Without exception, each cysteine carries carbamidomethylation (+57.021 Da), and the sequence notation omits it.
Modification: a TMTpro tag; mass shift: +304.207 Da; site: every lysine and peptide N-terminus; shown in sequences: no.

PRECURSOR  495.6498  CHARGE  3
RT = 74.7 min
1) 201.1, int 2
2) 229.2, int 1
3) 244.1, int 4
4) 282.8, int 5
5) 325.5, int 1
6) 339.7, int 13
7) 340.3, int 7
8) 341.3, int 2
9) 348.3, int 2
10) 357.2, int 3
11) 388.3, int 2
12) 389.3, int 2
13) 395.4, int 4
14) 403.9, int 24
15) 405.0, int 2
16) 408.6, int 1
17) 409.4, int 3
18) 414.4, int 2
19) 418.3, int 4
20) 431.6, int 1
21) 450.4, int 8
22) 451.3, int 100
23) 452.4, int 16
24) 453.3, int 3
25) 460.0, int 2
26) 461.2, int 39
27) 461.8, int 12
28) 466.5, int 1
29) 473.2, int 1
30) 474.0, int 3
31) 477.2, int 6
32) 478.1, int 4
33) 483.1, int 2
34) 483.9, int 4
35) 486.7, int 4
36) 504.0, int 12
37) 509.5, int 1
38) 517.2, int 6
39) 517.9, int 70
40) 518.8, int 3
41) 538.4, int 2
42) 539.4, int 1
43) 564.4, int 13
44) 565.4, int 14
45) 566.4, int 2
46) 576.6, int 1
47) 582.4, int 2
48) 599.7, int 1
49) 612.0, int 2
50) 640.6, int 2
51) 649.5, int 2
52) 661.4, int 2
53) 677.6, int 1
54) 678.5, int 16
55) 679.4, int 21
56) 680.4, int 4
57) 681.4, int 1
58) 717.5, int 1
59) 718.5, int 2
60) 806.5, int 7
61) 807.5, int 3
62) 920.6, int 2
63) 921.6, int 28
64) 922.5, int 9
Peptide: IFLQDIK (60%); or FLNELLK (20%); or FLNELIK (10%)
Assigned peaks for the leading candidate: [(451.3, "y1"), (564.4, "y2"), (282.8, "y2(2+)"), (679.4, "y3"), (920.6, "y5"), (418.3, "b1"), (565.4, "b2"), (678.5, "b3"), (806.5, "b4"), (403.9, "b4(2+)"), (921.6, "b5"), (517.9, "b6(2+)"), (461.2, "b5(2+) or y5(2+)"), (452.4, "y1 iso1"), (566.4, "b2 iso1"), (680.4, "y3 iso1"), (922.5, "b5 iso1")]

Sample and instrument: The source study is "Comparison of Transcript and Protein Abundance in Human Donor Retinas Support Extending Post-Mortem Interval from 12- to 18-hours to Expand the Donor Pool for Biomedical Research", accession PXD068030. The sample was sourced from Homo sapiens. Experimental condition: material: retina (macular punch inferior to fovea); mixed in multiplex: post-mortem interval 12 h and 18 h, 7 donors; fraction: high pH fraction 34% acetonitrile. Enzyme used for proteolysis: trypsin. The instrument in this experiment was Orbitrap Eclipse; ions were fragmented by CID. The fragment scans are low resolution (about ±0.5 m/z).